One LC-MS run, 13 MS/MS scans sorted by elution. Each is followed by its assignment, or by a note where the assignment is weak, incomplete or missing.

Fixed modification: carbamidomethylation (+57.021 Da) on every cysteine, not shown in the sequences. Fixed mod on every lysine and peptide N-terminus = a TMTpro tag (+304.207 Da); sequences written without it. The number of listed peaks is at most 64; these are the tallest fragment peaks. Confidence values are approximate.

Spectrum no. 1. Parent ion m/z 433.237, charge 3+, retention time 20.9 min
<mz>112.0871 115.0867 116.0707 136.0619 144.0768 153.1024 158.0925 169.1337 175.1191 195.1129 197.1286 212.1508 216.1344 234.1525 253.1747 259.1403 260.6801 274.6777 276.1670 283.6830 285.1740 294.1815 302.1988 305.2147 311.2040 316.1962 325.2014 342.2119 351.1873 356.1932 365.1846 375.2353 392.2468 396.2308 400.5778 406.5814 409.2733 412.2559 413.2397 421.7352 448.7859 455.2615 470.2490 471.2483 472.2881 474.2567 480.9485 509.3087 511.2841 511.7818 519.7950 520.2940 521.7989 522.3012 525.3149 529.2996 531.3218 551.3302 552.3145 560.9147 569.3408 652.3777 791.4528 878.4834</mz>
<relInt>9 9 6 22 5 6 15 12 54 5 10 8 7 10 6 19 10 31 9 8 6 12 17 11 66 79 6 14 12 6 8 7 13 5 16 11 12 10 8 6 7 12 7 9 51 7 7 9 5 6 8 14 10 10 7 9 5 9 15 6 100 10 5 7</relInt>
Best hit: SRT(+79.97)PPVTR
Assignment confidence: 99%
Formula: C46[13C]7H94N15[15N]2O18P; Monoisotopic mass: 1296.6876 Da; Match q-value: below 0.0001; Order not shown by the fragments: none
Fragment ions:
* 175.1191 = y1
* 276.1670 = y2
* 375.2353 = y3
* 472.2881 = y4
* 569.3408 = y5
* 285.1740 = y5++
* 392.2468 = b1
* 274.6777 = b2++
* 365.1846 = b3++
* 158.0925 = y1-NH3
* 259.1403 = y2-NH3
* 455.2615 = y4-NH3
* 551.3302 = y5-H2O
* 552.3145 = y5-NH3
* 652.3777 = y6-H3PO4
* 531.3218 = b2-NH3
* 316.1962 = b3-H3PO4++
* 400.5778 = parent-H3PO4+++
* 169.1337 = internal PV-CO
* 195.1129 = internal PP
* 197.1286 = internal PV
* 294.1815 = internal PPV
* 112.0871 = imm(R-NH3)
* 305.2147 = whole tag

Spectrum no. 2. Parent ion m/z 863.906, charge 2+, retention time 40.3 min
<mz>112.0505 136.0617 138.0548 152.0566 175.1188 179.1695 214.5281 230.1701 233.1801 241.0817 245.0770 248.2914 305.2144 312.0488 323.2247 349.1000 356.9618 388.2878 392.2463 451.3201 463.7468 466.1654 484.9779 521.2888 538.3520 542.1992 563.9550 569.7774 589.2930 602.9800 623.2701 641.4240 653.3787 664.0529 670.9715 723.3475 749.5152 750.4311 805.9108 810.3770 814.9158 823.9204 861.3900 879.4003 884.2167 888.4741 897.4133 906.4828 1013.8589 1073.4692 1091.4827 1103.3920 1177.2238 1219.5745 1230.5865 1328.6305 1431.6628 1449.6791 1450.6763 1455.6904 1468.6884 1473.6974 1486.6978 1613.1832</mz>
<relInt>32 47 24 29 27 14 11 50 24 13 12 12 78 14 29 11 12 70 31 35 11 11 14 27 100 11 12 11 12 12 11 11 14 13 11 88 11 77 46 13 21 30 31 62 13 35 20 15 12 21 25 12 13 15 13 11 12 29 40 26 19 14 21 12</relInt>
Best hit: SESDSS(+79.97)PDSK
Assignment confidence: 98%
Formula: C55[13C]14H114N13[15N]4O31P; Monoisotopic mass: 1725.7955 Da; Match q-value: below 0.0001; Order not shown by the fragments: S3-D4
Fragment ions:
* 451.3201 = y1
* 538.3520 = y2
* 653.3787 = y3
* 750.4311 = y4
* 392.2463 = b1
* 521.2888 = b2
* 723.3475 = b4
* 810.3770 = b5
* 906.4828 = y6-H3PO4
* 879.4003 = b6-H3PO4
* 1091.4827 = b8-H3PO4
* 814.9158 = parent-H3PO4++
* 305.2144 = whole tag

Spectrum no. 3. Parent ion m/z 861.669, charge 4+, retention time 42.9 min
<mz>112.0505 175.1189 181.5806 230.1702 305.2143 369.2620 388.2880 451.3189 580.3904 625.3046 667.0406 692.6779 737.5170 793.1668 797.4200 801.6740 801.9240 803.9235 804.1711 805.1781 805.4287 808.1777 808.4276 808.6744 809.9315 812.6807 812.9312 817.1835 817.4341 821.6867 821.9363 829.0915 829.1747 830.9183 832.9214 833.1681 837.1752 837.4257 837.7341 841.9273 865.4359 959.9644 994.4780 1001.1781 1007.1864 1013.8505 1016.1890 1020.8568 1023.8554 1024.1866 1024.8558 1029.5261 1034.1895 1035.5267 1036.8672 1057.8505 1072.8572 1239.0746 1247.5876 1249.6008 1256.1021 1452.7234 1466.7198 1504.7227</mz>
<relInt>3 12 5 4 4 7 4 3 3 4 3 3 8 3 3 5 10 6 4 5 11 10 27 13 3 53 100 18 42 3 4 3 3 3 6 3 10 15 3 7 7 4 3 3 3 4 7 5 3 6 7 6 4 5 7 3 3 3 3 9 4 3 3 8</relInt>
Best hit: KPS(+79.97)GGS(+79.97)SRGNSRPGTPSAEGGSTSSTLR
Assignment confidence: 30%
Not ruled out: KPS(+79.97)GGSS(+79.97)RGNSRPGTPSAEGGSTSSTLR 30%; KPSGGS(+79.97)S(+79.97)RGNSRPGTPSAEGGSTSSTLR 15%; KPS(+79.97)GGSSRGNS(+79.97)RPGTPSAEGGSTSSTLR 5%; something unlisted 20%
Fragment ions for the leading candidate:
* 175.1189 = y1
* 865.4359 = y9
* 994.4780 = y10
* 1249.6008 = y13
* 625.3046 = y13++
* 1504.7227 = y16
* 830.9183 = y17++
* 959.9644 = y20++
* 737.5170 = b1
* 369.2620 = b1++
* 837.1752 = parent-H3PO4++++
* 305.2143 = whole tag
* 837.4257 = parent-H3PO4++++ M+1

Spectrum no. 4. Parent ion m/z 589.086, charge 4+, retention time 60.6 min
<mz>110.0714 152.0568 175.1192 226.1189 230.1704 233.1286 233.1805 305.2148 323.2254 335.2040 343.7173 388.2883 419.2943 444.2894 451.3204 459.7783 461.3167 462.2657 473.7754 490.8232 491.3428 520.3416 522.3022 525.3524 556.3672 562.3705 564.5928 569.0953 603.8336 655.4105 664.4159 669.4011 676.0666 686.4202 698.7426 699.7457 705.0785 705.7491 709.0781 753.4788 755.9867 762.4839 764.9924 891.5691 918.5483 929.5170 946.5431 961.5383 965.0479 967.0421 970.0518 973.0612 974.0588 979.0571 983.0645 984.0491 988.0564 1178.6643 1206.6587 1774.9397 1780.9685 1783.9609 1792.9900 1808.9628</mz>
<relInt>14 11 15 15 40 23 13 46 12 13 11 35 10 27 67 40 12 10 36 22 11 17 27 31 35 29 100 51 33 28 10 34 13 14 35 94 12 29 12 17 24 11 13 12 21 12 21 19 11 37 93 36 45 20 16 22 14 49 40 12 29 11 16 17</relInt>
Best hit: RPQPYPYPS(+79.97)KK
Assignment confidence: 98%
Formula: C88[13C]21H173N20[15N]6O28P; Monoisotopic mass: 2352.3177 Da; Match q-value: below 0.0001; Order not shown by the fragments: P2-Q3, P4-Y5, P8-K10
Fragment ions:
* 451.3204 = y1
* 461.3167 = b1
* 343.7173 = b3++
* 946.5431 = b5
* 473.7754 = b5++
* 522.3022 = b6++
* 1206.6587 = b7
* 603.8336 = b7++
* 525.3524 = y4-H3PO4++
* 655.4105 = y6-H3PO4++
* 669.4011 = b3-NH3
* 335.2040 = b3-NH3++
* 929.5170 = b5-NH3
* 918.5483 = a5
* 1178.6643 = a7
* 564.5928 = parent-H3PO4++++
* 305.2148 = whole tag

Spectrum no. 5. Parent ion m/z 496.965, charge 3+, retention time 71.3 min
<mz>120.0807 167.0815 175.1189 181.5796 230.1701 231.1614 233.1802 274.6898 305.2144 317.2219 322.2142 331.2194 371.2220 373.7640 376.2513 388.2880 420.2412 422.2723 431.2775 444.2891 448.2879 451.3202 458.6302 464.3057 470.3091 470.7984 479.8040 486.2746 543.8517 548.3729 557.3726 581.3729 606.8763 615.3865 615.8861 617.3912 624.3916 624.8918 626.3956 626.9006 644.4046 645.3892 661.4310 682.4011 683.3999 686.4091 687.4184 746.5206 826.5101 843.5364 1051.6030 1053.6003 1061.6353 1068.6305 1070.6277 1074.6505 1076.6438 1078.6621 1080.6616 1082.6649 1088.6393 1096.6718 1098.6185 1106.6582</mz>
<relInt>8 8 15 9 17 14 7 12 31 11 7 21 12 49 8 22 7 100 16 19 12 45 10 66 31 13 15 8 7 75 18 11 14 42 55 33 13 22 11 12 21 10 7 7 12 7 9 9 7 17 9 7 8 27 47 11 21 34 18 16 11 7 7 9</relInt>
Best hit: RSLLS(+79.97)PK
Assignment confidence: 95%
Formula: C51[13C]14H116N13[15N]4O19P; Monoisotopic mass: 1487.8722 Da; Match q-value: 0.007; Order not shown by the fragments: S2-L3, L4-S5
Fragment ions:
* 451.3202 = y1
* 548.3729 = y2
* 274.6898 = y2++
* 231.1614 = b1++
* 661.4310 = b3
* 331.2194 = b3++
* 617.3912 = y3-H3PO4
* 644.4046 = b3-NH3
* 322.2142 = b3-H2O++
* 843.5364 = b5-H3PO4
* 422.2723 = b5-H3PO4++
* 470.7984 = b6-H3PO4++
* 464.3057 = parent-H3PO4+++
* 305.2144 = whole tag

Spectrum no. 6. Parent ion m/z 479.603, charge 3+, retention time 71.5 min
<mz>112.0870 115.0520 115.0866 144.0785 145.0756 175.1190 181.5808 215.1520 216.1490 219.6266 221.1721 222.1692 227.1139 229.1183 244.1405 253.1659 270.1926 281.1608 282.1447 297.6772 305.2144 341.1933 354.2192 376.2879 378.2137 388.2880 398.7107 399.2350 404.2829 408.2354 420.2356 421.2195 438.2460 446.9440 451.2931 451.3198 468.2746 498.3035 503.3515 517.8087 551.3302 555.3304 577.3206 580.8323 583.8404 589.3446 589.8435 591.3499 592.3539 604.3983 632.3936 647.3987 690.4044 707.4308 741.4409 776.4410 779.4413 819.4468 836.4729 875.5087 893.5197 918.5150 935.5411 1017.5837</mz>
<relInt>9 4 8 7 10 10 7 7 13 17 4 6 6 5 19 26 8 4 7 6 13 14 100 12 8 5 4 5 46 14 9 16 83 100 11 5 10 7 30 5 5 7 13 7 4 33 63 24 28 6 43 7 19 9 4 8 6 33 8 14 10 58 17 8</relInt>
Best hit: VVELRPPS(+79.97)R
Assignment confidence: 99%
Formula: C54[13C]7H107N16[15N]2O19P; Monoisotopic mass: 1435.7873 Da; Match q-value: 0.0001; Order not shown by the fragments: L4-R5, P6-S8
Fragment ions:
* 175.1190 = y1
* 404.2829 = b1
* 503.3515 = b2
* 632.3936 = b3
* 451.2931 = b5++
* 244.1405 = y2-H3PO4
* 341.1933 = y3-H3PO4
* 438.2460 = y4-H3PO4
* 219.6266 = y4-H3PO4++
* 297.6772 = y5-H3PO4++
* 707.4308 = y6-H3PO4
* 354.2192 = y6-H3PO4++
* 836.4729 = y7-H3PO4
* 935.5411 = y8-H3PO4
* 468.2746 = y8-H3PO4++
* 376.2879 = a1
* 604.3983 = a3
* 446.9440 = parent-H3PO4+++
* 229.1183 = internal VE
* 270.1926 = internal LR
* 399.2350 = internal ELR
* 498.3035 = internal VELR
* 112.0870 = imm(R-NH3)
* 305.2144 = whole tag

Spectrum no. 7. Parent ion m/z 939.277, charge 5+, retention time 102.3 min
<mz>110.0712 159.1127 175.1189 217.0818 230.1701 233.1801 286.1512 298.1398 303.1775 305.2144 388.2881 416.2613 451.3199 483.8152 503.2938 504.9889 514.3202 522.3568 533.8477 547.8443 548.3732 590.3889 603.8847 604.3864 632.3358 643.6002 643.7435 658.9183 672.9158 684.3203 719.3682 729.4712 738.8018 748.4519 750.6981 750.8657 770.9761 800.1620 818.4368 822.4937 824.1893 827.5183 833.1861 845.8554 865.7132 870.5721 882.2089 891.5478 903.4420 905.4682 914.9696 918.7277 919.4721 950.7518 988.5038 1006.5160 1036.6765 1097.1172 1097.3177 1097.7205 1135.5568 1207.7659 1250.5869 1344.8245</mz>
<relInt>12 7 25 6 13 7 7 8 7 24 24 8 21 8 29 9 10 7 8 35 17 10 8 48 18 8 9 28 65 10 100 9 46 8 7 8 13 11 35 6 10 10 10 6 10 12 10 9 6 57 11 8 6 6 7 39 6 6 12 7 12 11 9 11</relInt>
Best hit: KTQQLHPVLQKPSVFGNDS(+79.97)DDDDETSVSESLQR
Assignment confidence: 50%
Not ruled out: KTQQLHPVLQKPS(+79.97)VFGNDSDDDDETSVSESLQR 50%
Fragment ions for the leading candidate:
* 175.1189 = y1
* 303.1775 = y2
* 416.2613 = y3
* 503.2938 = y4
* 632.3358 = y5
* 719.3682 = y6
* 818.4368 = y7
* 905.4682 = y8
* 1006.5160 = y9
* 1135.5568 = y10
* 1250.5869 = y11
* 483.8152 = b3++
* 547.8443 = b4++
* 1207.7659 = b5
* 604.3864 = b5++
* 1344.8245 = b6
* 672.9158 = b6++
* 770.9761 = b8++
* 514.3202 = b8+++
* 827.5183 = b9++
* 891.5478 = b10++
* 738.8018 = b11+++
* 800.1620 = b13+++
* 833.1861 = b14+++
* 882.2089 = b15+++
* 286.1512 = y2-NH3
* 988.5038 = y9-H2O
* 217.0818 = internal SE
* 870.5721 = internal PVLQK
* 110.0712 = imm(H)
* 305.2144 = whole tag

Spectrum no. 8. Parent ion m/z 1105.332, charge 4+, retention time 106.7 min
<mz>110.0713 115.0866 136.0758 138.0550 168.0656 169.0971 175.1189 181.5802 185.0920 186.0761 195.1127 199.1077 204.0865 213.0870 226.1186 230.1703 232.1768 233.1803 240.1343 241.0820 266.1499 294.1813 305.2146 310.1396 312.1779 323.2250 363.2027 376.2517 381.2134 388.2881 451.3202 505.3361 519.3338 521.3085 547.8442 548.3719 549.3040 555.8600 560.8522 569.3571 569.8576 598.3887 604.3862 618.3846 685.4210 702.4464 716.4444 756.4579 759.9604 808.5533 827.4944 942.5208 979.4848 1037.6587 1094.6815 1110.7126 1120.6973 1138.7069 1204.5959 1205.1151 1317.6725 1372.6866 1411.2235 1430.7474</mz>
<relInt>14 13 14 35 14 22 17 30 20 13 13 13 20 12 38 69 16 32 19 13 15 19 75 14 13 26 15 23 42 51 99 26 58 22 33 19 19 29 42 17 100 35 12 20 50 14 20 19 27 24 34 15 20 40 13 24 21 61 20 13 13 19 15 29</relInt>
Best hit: AKTQTPPVSPAPQPTEERLPSS(+79.97)PVYEDAASFK
Assignment confidence: 70%
Not ruled out: AKTQTPPVSPAPQPTEERLPS(+79.97)SPVYEDAASFK 15%; AKTQTPPVSPAPQPT(+79.97)EERLPSSPVYEDAASFK 10%
Fragment ions for the leading candidate:
* 451.3202 = y1
* 598.3887 = y2
* 685.4210 = y3
* 756.4579 = y4
* 827.4944 = y5
* 942.5208 = y6
* 1430.7474 = y10
* 376.2517 = b1
* 808.5533 = b2
* 1037.6587 = b4
* 519.3338 = b4++
* 1138.7069 = b5
* 569.8576 = b5++
* 618.3846 = b6++
* 716.4444 = b8++
* 759.9604 = b9++
* 1205.1151 = y19-H3PO4++
* 1317.6725 = y21-H3PO4++
* 1120.6973 = b5-H2O
* 560.8522 = b5-H2O++
* 1110.7126 = a5
* 169.0971 = internal PA
* 185.0920 = internal SP
* 195.1127 = internal PP
* 199.1077 = internal TP
* 226.1186 = internal PQ
* 266.1499 = internal PAP
* 294.1813 = internal PPV
* 381.2134 = internal PPVS
* 549.3040 = internal PPVSPA
* 136.0758 = imm(Y)
* 305.2146 = whole tag

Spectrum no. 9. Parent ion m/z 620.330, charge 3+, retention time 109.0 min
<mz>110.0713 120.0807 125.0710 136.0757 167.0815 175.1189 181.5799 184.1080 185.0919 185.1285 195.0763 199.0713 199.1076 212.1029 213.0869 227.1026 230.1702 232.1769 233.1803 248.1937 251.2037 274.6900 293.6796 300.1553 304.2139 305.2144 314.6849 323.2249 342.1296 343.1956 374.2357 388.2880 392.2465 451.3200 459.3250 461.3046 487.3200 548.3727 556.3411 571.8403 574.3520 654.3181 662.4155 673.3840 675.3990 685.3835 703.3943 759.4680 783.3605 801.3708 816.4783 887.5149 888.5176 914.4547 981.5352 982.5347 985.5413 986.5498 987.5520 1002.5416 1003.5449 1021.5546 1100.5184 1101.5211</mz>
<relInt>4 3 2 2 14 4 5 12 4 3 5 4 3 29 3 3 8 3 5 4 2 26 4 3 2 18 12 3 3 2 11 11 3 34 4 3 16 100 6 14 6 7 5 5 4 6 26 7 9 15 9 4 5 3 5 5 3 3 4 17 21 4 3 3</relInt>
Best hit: S(+79.97)LSELADPNPK
Assignment confidence: 75%
Not ruled out: SLS(+79.97)ELADPNPK 20%
Fragment ions for the leading candidate:
* 451.3200 = y1
* 548.3727 = y2
* 274.6900 = y2++
* 662.4155 = y3
* 759.4680 = y4
* 801.3708 = b4
* 914.4547 = b5
* 1100.5184 = b7
* 685.3835 = y10-H2O++
* 487.3200 = b2-H3PO4
* 574.3520 = b3-H3PO4
* 654.3181 = b3-H2O
* 703.3943 = b4-H3PO4
* 783.3605 = b4-H2O
* 816.4783 = b5-H3PO4
* 887.5149 = b6-H3PO4
* 1002.5416 = b7-H3PO4
* 184.1080 = internal PN-CO
* 185.0919 = internal DP-CO
* 185.1285 = internal LA
* 212.1029 = internal PN
* 213.0869 = internal DP
* 300.1553 = internal LAD
* 305.2144 = whole tag
* 1003.5449 = b7-H3PO4 M+1
* 1101.5211 = b7 M+1

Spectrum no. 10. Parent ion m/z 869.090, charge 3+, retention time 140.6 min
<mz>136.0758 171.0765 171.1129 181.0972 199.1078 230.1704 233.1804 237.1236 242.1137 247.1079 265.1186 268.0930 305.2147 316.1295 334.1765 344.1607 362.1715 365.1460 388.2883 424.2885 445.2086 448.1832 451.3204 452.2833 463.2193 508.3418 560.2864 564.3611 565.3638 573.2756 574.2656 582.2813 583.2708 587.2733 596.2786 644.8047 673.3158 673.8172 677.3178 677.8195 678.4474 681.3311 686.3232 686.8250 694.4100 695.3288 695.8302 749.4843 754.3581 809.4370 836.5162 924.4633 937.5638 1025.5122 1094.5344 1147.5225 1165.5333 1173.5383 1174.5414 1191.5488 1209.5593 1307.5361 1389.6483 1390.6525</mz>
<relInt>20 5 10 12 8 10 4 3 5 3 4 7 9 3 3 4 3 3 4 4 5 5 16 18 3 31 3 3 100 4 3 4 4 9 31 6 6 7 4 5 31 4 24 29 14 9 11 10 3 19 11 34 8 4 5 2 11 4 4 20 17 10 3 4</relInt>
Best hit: FLEDDTS(+79.97)DPTYTSALGGK
Assignment confidence: 95%
Formula: C99[13C]14H176N21[15N]4O42P; Monoisotopic mass: 2604.2493 Da; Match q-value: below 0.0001; Order not shown by the fragments: S7-D8, P9-Y11, L15-G16
Fragment ions:
* 451.3204 = y1
* 508.3418 = y2
* 678.4474 = y4
* 749.4843 = y5
* 836.5162 = y6
* 937.5638 = y7
* 452.2833 = b1
* 565.3638 = b2
* 694.4100 = b3
* 809.4370 = b4
* 924.4633 = b5
* 1025.5122 = b6
* 1307.5361 = b8
* 1094.5344 = b7-H3PO4
* 1209.5593 = b8-H3PO4
* 424.2885 = a1
* 171.1129 = internal LG
* 181.0972 = internal PT-H2O
* 199.1078 = internal PT
* 237.1236 = internal TY-CO
* 247.1079 = internal TY-H2O
* 265.1186 = internal TY
* 344.1607 = internal PTY-H2O
* 362.1715 = internal PTY
* 463.2193 = internal PTYT
* 136.0758 = imm(Y)
* 305.2147 = whole tag

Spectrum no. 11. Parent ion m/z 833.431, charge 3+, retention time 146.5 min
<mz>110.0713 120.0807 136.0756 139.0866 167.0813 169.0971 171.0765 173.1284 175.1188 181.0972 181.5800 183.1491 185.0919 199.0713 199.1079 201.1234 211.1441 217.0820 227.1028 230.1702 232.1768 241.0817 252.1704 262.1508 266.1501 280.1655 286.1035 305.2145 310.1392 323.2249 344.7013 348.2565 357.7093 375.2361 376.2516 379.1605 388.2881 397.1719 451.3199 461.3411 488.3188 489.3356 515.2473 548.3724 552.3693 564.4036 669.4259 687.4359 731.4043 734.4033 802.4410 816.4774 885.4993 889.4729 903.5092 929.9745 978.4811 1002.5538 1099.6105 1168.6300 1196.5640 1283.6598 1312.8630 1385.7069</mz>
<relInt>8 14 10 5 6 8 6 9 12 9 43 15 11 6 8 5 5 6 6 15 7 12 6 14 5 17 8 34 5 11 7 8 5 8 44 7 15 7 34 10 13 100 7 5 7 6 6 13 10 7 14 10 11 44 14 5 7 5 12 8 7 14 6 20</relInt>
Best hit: AIPTESITDS(+79.97)PISAQDLLSR
Assignment confidence: 98%
Formula: C98[13C]7H178N25[15N]2O40P; Monoisotopic mass: 2497.2638 Da; Order not shown by the fragments: P3-T4, I7-S10, Q15-D16
Fragment ions:
* 175.1188 = y1
* 262.1508 = y2
* 375.2361 = y3
* 488.3188 = y4
* 731.4043 = y6
* 802.4410 = y7
* 889.4729 = y8
* 1002.5538 = y9
* 1099.6105 = y10
* 376.2516 = b1
* 489.3356 = b2
* 687.4359 = b4
* 816.4774 = b5
* 903.5092 = b6
* 1168.6300 = y11-H3PO4
* 1283.6598 = y12-H3PO4
* 669.4259 = b4-H2O
* 885.4993 = b6-H2O
* 348.2565 = a1
* 461.3411 = a2
* 173.1284 = internal SI-CO
* 181.0972 = internal PT-H2O
* 183.1491 = internal IP-CO
* 199.0713 = internal ES-H2O
* 199.1079 = internal PT
* 201.1234 = internal SI
* 211.1441 = internal IP
* 217.0820 = internal ES
* 305.2145 = whole tag

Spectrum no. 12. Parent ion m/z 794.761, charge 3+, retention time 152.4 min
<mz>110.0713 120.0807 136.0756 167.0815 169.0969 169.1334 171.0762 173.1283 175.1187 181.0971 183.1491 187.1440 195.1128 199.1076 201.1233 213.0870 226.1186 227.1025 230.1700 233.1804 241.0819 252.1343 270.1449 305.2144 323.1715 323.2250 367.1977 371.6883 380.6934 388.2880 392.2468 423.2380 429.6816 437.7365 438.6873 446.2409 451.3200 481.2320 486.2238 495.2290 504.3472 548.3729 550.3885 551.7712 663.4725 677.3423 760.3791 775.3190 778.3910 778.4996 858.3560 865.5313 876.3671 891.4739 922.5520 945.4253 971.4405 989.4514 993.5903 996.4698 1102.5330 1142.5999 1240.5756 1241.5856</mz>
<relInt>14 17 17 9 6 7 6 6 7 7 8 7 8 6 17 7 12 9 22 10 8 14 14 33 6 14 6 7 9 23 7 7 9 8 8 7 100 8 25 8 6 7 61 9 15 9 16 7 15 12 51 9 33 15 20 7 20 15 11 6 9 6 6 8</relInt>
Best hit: SS(+79.97)SETILSSLAGSDIVK
Assignment confidence: 55%
Not ruled out: SSS(+79.97)ETILSSLAGSDIVK 45%
Fragment ions for the leading candidate:
* 451.3200 = y1
* 550.3885 = y2
* 663.4725 = y3
* 778.4996 = y4
* 865.5313 = y5
* 922.5520 = y6
* 993.5903 = y7
* 392.2468 = b1
* 775.3190 = b4
* 876.3671 = b5
* 989.4514 = b6
* 1102.5330 = b7
* 677.3423 = b4-H3PO4
* 778.3910 = b5-H3PO4
* 858.3560 = b5-H2O
* 891.4739 = b6-H3PO4
* 971.4405 = b6-H2O
* 173.1283 = internal LS-CO
* 201.1233 = internal LS
* 305.2144 = whole tag

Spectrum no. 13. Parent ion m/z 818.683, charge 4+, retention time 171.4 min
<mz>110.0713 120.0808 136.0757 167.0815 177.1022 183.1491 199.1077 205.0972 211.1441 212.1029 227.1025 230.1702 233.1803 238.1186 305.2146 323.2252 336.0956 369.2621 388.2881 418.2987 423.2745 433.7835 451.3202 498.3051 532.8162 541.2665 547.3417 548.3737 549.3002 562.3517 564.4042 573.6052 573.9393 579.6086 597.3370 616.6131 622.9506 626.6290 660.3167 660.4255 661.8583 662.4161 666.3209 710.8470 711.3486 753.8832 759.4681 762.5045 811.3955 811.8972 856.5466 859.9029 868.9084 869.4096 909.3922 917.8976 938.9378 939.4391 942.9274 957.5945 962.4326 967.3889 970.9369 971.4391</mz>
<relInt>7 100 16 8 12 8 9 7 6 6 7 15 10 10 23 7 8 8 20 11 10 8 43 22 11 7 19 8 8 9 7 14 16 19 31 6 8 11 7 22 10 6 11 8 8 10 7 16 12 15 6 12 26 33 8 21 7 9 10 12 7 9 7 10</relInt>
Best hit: IEIPVTPTGQSVPSS(+79.97)PSIPGT(+79.97)PTLK
Assignment confidence: 45%
Not ruled out: IEIPVTPTGQSVPSSPS(+79.97)IPGT(+79.97)PTLK 15%; IEIPVTPTGQS(+79.97)VPSSPSIPGT(+79.97)PTLK 10%; IEIPVTPTGQSVPS(+79.97)SPSIPGT(+79.97)PTLK 10%; something unlisted 20%
Fragment ions for the leading candidate:
* 451.3202 = y1
* 564.4042 = y2
* 762.5045 = y4
* 549.3002 = y7++
* 418.2987 = b1
* 547.3417 = b2
* 660.4255 = b3
* 856.5466 = b5
* 957.5945 = b6
* 423.2745 = y5-H3PO4++
* 336.0956 = internal PGT(+79.97)
* 305.2146 = whole tag

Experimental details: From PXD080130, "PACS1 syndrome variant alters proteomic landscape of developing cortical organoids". Origin (species): Homo sapiens. Experimental condition: material: cortical organoids. Enzymatic digestion was performed using trypsin. Mass spectrometer Orbitrap Fusion Lumos, fragmentation HCD.